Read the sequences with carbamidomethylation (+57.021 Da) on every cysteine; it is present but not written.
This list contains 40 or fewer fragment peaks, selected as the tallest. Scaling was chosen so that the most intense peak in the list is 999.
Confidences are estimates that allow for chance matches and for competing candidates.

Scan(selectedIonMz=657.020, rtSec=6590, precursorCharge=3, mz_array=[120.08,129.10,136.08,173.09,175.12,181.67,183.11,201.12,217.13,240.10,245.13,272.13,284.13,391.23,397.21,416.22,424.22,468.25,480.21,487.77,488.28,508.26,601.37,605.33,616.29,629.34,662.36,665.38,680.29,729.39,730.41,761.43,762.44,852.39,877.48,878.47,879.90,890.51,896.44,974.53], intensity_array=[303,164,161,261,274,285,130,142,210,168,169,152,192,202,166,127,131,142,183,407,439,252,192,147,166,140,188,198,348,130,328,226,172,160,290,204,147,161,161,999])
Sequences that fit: {"FSPPPVVDGVPFELELAR": "90%"}
Molecular formula: C93H141N21O26
Calculated mass: 1968.0357 Da
Cleavages seen: 7 of 17
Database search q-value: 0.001
Taxon: Mycobacterium tuberculosis
Precursor neutral mass: 1968.038 Da
Order taken from the database: F1-G9, E15-A17
Marked peaks: {"175.12": "y_1", "488.28": "y_4", "601.37": "y_5", "730.41": "y_6", "877.48": "y_7", "974.53": "y_8", "487.77": "y_8^2", "896.44": "b_9", "217.13": "internal PF-28", "245.13": "internal PF", "391.23": "internal PPPV", "468.25": "internal PVVDG", "605.33": "internal PPPVVD", "120.08": "imm F"}

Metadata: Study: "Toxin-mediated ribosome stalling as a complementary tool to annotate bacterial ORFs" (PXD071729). Sample organism: Mycobacterium tuberculosis H37Rv. The proteins were cleaved with trypsin. Analysis was carried out on Orbitrap Eclipse.